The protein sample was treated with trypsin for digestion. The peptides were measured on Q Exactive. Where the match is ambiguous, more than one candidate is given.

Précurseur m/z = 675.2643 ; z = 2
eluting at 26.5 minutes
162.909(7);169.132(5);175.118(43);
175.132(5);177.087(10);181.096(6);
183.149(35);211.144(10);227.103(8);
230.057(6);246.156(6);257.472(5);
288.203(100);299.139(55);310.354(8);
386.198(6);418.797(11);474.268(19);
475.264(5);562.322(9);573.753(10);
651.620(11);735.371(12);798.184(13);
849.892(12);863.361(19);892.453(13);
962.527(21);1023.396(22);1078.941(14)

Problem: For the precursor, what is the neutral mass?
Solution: By the relation M = (m/z − 1.00728) × 2, M is 1348.514 Da.

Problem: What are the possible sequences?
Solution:
1. YYC(+57.02)NC(+57.02)DADLR [99%]

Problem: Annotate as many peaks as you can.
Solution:
175.118,y_1
288.203,y_2
474.268,y_4
863.361,y_7
1023.396,y_8
299.139,a_2